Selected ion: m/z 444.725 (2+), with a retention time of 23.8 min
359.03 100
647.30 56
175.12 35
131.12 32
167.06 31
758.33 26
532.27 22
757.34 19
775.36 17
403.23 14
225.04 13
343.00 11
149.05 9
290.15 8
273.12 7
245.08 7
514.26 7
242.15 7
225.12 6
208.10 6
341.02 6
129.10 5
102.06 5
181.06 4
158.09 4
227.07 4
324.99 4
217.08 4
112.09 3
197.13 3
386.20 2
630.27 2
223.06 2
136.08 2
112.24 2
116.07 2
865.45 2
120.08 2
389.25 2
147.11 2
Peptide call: LQDELDR
Assignment confidence: 99%
Calculated mass: 887.4349 Da
Explained intensity: 48%
Measured neutral mass: 887.435 Da
Annotated peaks: immonium E (102.06) | immonium R-NH3 (112.09) | y1-NH3 (158.09) | y1 (175.12) | DE-CO internal (217.08) | b2-NH3 (225.12) | DE-H2O internal (227.07) | b2 (242.15) | DE internal (245.08) | y2-NH3 (273.12) | y2 (290.15) | y3-NH3 (386.20) | y3 (403.23) | y4-H2O (514.26) | y4 (532.27) | y5 (647.30) | y6-NH3 (758.33) | y6 (775.36)

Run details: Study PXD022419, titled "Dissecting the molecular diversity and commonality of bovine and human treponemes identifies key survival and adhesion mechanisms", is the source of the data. Sample details: organism: Treponema pedis; material: cell pellet. enzyme=trypsin. Data were collected on Q Exactive.